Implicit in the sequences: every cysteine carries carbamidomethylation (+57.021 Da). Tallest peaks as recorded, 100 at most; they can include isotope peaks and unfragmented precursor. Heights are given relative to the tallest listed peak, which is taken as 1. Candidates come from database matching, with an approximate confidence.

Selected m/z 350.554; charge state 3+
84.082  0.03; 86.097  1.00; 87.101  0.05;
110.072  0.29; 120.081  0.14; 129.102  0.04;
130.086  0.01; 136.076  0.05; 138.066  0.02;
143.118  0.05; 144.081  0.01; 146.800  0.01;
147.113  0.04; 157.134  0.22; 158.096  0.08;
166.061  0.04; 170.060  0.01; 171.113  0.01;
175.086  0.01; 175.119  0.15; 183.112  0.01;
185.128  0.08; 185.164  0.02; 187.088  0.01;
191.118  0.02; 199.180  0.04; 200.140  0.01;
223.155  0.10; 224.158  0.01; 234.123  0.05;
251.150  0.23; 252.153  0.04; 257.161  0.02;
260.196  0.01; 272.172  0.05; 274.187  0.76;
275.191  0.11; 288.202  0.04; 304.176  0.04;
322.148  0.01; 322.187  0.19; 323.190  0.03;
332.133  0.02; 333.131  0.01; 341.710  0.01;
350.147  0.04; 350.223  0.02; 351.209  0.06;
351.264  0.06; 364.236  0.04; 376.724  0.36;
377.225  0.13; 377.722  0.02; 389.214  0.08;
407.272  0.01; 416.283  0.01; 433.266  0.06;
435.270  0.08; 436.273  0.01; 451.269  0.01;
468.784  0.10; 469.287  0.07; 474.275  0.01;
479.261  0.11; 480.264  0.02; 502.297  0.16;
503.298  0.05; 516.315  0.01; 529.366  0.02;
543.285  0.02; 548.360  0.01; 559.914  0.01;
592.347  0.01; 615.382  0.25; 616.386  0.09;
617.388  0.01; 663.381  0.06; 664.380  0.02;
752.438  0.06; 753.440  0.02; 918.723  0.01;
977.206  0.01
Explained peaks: 175.119 -> y1+ | 274.187 -> y2+ | 389.214 -> y3+ | 502.297 -> y4+ | 615.382 -> y5+ | 752.438 -> y6+ | 376.724 -> y6++ | 433.266 -> y7++ | 468.784 -> y8++ | 185.128 -> b2+ | 435.270 -> b4+ | 548.360 -> b5+ | 257.161 -> y2-NH3+ | 157.134 -> a2+ | 223.155 -> LH-CO internal | 251.150 -> LH internal | 322.187 -> ALH internal | 364.236 -> LHI internal | 479.261 -> HILD internal | 86.097 -> Imm-L/I | 110.072 -> Imm-H | 87.101 -> Imm-L/I isotope | 224.158 -> LH-CO internal isotope | 252.153 -> LH internal isotope | 275.191 -> y2+ isotope | 323.190 -> ALH internal isotope | 377.225 -> y6++ isotope | 436.273 -> b4+ isotope | 469.287 -> y8++ isotope | 480.264 -> HILD internal isotope | 503.298 -> y4+ isotope | 616.386 -> y5+ isotope | 617.388 -> y5+ 2nd isotope | 753.440 -> y6+ isotope
Possible identities: {"LALHILDVR": "almost certain"}
Molecular formula: C48H84N14O12
Monoisotopic mass: 1048.6393 Da
Intensity explained: 79%
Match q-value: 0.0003
Protein's organism: Psylliodes chrysocephalus
Neutral mass: 1048.640 Da
Residues the ladder does not order: none

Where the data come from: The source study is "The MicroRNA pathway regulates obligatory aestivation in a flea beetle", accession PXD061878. The sample is from Psylliodes chrysocephalus. The sample: material: whole body, adult females (pool of 4). Peptides were generated by digestion with trypsin. Fragmentation: HCD; instrument: Q Exactive.